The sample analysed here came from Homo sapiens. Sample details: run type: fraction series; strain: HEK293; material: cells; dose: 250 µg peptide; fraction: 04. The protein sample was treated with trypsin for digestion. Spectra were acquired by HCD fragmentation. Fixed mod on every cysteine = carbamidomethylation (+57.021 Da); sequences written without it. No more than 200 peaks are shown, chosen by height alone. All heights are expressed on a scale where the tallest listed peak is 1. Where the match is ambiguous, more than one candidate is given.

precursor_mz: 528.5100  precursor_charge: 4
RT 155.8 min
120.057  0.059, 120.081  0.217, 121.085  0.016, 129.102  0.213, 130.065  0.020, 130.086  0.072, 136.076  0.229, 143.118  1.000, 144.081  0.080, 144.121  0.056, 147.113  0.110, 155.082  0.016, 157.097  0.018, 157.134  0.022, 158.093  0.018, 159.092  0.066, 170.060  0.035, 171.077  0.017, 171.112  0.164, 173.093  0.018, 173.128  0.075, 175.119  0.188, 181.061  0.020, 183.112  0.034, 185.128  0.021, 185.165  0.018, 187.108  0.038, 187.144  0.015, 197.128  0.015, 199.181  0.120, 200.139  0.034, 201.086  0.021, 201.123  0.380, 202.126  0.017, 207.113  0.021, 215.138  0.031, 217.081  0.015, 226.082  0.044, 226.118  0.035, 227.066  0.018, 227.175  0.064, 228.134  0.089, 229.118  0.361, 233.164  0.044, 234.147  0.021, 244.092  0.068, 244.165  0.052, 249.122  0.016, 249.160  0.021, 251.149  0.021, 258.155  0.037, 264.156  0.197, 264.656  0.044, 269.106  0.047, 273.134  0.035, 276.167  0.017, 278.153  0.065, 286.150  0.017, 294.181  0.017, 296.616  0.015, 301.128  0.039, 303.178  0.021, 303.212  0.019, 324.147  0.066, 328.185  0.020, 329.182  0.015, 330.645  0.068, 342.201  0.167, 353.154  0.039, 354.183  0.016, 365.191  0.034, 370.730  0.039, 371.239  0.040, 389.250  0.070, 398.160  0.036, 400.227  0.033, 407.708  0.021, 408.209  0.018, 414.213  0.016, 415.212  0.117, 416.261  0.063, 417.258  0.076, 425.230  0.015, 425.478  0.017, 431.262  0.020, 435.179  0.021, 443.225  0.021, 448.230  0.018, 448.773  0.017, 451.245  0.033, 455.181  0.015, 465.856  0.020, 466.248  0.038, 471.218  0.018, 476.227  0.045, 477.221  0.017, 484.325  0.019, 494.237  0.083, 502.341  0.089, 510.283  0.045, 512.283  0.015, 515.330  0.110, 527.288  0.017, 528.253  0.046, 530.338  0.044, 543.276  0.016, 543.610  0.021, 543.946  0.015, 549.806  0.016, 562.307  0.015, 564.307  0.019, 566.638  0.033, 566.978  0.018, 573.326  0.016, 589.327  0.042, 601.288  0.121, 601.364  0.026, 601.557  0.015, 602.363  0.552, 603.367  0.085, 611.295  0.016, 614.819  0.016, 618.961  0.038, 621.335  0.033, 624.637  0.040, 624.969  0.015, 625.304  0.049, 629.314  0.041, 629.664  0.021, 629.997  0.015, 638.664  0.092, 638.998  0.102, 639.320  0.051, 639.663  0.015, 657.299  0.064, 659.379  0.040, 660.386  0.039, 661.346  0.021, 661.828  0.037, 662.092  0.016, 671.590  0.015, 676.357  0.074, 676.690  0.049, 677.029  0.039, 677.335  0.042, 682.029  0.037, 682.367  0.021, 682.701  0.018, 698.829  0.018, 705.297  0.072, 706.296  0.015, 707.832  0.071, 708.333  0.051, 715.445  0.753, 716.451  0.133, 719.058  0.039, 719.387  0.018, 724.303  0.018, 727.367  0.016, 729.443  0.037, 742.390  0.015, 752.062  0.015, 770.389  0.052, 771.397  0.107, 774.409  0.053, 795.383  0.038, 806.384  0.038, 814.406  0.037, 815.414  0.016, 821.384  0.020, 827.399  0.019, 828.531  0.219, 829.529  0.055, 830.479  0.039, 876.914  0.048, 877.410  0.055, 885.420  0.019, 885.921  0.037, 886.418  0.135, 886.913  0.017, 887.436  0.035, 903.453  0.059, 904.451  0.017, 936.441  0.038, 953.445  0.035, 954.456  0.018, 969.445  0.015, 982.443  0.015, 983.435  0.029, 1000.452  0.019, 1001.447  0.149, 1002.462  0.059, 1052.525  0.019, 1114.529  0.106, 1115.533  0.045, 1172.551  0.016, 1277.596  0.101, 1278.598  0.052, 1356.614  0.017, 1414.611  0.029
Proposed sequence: GIGIENIHYLN[Deamidated]DGLWHMK, probable
Modified residues: deamidation on N11; Formula: C96H143N25O27S; Precursor mass error: -9.3 ppm; Explained intensity: 30%; Cleavages seen: 14 of 17; Measured neutral mass: 2110.011 Da; Order not fixed by the main ion series: G1-I2, N6-I7, G13-L14
Matched peaks: {"129.102": "y1-H2O", "130.086": "y1-NH3", "136.076": "Y immonium", "143.118": "a2", "144.121": "a2+i", "147.113": "y1", "159.092": "W immonium", "171.112": "b2", "200.139": "a3", "228.134": "b3", "278.153": "y2", "365.191": "NIH internal", "414.213": "IHY internal", "415.212": "y3", "494.237": "ENIH internal", "528.253": "NIHY internal", "601.288": "y4", "661.828": "b12-H2O(2+)", "698.829": "y11-H2O(2+)", "707.832": "y11(2+)", "708.333": "y11(2+)+i", "771.397": "y6", "821.384": "y13(2+)", "876.914": "y14-H2O(2+)", "877.410": "y14-H2O(2+)+i", "885.921": "y14(2+)", "886.418": "y7", "983.435": "y8-H2O", "1001.447": "y8", "1114.529": "y9", "1115.533": "y9+i", "1277.596": "y10", "1278.598": "y10+i"}